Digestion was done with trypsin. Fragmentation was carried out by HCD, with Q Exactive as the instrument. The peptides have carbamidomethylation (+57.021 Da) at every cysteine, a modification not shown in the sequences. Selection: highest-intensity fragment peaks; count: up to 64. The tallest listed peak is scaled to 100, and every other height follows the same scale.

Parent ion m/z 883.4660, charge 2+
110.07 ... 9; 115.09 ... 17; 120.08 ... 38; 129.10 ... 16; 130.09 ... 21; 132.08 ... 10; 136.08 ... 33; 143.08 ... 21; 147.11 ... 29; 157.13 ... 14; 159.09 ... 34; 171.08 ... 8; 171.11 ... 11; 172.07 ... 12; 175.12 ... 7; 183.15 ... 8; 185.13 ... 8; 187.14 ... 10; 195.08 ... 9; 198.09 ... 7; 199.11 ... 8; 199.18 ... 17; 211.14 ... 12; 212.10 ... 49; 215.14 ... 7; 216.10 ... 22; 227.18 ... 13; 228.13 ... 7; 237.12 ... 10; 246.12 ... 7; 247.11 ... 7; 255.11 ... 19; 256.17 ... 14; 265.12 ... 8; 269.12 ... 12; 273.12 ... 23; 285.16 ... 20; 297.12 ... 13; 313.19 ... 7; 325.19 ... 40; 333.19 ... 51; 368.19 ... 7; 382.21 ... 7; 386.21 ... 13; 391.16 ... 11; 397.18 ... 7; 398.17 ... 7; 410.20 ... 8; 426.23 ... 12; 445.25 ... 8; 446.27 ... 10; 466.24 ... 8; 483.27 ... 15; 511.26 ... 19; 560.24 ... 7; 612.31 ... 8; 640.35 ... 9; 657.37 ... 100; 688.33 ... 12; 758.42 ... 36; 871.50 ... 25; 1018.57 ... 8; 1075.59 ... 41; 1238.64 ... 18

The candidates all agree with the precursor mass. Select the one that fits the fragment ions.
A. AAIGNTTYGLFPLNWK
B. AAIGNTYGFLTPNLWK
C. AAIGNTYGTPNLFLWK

The answer is B. Match counts for b and y ions: 7 for A, 12 for B and 9 for C.

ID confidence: 0.99
What each peak is:
a2: 115.09
imm(F): 120.08
y1-H2O: 129.10
y1-NH3: 130.09
imm(Y): 136.08
b2: 143.08
y1: 147.11
AI-CO internal: 157.13
imm(W): 159.09
IG internal: 171.11
GN internal: 172.07
AI internal: 185.13
LT-CO internal: 187.14
NT-H2O internal: 198.09
TP internal: 199.11
PN internal: 212.10
LT internal: 215.14
NT internal: 216.10
NL internal: 228.13
TY-CO internal: 237.12
TY-H2O internal: 247.11
GNT-H2O internal: 255.11
b3: 256.17
TY internal: 265.12
GNT internal: 273.12
IGN internal: 285.16
b4: 313.19
PNL internal: 325.19
y2: 333.19
IGNT internal: 386.21
b5-NH3: 410.20
LTPN internal: 426.23
y3: 446.27
b6-NH3: 511.26
y5-NH3: 640.35
y5: 657.37
y6: 758.42
y7: 871.50
y8: 1018.57
y9: 1075.59
y10: 1238.64